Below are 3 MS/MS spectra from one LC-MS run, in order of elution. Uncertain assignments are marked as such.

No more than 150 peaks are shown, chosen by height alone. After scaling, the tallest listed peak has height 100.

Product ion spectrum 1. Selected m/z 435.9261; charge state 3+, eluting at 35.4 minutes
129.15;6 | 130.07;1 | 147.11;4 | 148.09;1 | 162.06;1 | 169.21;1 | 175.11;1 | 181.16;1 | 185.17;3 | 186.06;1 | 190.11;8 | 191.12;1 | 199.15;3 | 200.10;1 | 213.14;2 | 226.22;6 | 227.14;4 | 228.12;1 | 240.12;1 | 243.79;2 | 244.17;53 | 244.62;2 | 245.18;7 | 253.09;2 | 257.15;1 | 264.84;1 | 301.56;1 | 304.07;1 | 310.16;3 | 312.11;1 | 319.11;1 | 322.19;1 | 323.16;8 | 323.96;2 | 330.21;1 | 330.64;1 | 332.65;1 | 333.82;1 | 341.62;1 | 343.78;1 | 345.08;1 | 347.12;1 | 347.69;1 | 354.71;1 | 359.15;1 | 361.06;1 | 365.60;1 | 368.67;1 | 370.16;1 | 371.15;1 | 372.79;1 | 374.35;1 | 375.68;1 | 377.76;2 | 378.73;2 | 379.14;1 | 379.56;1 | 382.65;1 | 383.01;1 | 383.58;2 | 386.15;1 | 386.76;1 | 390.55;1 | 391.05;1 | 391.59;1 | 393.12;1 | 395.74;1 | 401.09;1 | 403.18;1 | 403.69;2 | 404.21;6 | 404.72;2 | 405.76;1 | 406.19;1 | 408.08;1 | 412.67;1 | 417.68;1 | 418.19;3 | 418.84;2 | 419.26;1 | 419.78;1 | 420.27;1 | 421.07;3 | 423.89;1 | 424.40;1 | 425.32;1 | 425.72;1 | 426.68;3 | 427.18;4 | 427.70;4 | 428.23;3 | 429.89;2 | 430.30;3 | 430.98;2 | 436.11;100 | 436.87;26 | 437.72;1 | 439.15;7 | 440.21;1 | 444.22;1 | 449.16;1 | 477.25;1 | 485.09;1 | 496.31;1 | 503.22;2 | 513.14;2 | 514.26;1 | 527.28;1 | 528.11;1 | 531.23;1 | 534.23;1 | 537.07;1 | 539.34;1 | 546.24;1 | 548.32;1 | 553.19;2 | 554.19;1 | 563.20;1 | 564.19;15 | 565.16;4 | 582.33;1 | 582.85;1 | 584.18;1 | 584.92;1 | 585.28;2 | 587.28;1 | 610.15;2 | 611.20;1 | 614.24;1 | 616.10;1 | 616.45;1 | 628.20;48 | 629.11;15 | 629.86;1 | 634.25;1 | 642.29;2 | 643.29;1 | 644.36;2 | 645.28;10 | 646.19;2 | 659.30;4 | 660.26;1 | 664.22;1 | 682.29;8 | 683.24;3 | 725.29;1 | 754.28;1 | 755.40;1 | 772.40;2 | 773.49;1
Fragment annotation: -
Best hit: unidentified

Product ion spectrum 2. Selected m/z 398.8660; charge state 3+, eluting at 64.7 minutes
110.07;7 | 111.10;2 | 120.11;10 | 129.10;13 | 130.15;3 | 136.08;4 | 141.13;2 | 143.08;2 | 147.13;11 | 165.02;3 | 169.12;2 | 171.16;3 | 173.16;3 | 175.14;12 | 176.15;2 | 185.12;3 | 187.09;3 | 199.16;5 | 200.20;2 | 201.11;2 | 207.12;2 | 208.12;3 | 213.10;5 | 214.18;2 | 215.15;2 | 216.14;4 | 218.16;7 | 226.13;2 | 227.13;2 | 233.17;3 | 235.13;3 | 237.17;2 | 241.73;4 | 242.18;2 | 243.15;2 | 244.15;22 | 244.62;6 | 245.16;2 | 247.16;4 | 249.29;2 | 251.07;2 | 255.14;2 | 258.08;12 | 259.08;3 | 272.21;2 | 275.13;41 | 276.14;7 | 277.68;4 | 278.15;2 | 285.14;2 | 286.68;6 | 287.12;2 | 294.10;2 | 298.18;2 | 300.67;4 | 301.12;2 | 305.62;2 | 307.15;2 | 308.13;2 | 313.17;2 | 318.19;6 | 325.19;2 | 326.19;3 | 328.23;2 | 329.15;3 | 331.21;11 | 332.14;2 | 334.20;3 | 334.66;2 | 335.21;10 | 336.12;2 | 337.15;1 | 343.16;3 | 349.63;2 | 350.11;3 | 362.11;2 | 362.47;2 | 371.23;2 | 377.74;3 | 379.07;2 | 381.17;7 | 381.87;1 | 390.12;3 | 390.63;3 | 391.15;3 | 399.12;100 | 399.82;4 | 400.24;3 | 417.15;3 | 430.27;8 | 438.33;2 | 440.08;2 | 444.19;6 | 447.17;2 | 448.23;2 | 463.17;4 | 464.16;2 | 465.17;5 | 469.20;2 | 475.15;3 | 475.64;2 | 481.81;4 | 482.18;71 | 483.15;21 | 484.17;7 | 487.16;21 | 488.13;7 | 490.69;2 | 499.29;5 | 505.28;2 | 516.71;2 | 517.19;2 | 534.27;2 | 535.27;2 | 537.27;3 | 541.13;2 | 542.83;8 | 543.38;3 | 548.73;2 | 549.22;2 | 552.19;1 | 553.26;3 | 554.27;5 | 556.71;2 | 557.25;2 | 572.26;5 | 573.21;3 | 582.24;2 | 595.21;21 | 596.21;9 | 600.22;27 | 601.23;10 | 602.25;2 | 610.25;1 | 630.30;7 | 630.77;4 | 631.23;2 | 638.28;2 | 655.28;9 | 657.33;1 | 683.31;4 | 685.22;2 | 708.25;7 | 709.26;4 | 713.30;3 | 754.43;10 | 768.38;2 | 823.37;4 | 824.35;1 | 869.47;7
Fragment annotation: 110.07 = imm(H); 120.11 = imm(F); 175.14 = y1; 244.15 = b4^2; 275.13 = b2; 318.19 = y2-17; 335.21 = y2; 482.18 = y3; 483.15 = y3 iso1; 487.16 = b4; 488.13 = b4 iso1; 595.21 = y4; 596.21 = y4 iso1; 600.22 = b5; 601.23 = b5 iso1; 708.25 = y5; 709.26 = y5 iso1; 713.30 = b6; 823.37 = y6; 824.35 = y6 iso1
Best hit: HHPDLIFC[Carbamidomethyl]R [0.95]
PTMs: carbamidomethylation on C8 | Monoisotopic mass: 1193.5764 Da | From protein: PHD finger-like domain-containing protein 5A (Phf5a, P83870)

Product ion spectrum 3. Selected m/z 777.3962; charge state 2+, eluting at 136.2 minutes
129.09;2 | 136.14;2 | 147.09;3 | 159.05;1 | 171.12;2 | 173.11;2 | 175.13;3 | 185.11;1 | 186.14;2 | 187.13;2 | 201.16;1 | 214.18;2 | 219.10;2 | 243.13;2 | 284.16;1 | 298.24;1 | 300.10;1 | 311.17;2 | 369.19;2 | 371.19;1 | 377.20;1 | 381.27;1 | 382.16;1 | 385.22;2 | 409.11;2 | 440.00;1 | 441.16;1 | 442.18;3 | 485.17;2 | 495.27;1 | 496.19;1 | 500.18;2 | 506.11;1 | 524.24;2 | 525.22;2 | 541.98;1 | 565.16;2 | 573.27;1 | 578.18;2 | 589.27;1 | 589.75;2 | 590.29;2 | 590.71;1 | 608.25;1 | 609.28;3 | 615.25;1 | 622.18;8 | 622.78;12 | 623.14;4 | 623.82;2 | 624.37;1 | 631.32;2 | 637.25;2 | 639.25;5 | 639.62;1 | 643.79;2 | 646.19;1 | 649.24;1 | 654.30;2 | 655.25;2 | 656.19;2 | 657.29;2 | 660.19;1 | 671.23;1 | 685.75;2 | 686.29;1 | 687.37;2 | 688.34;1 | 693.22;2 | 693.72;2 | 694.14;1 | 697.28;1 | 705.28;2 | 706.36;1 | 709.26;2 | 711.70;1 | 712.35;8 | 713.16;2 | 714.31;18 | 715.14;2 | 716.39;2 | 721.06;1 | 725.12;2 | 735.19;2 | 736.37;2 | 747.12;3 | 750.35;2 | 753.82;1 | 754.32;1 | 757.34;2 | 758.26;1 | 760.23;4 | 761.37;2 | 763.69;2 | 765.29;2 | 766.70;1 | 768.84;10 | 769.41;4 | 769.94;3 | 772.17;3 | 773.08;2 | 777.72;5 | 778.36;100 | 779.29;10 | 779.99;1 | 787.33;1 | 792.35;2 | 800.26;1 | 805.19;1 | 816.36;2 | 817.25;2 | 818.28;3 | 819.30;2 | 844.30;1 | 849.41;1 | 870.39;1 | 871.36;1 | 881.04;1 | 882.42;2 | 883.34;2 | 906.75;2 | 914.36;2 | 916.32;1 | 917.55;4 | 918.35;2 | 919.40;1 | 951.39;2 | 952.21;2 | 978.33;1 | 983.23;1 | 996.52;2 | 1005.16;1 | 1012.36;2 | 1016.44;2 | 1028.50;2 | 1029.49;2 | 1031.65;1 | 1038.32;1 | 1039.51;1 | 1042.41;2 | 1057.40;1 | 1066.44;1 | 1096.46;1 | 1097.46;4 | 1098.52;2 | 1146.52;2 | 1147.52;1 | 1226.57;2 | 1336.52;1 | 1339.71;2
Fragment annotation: -
Best hit: unknown

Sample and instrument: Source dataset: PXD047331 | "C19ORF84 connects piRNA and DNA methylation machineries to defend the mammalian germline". The sample derives from Mus musculus. Digestion enzyme: trypsin. MS2 spectra: HCD, acquired on Orbitrap Fusion Lumos. The fragment scans are low resolution (about ±0.5 m/z).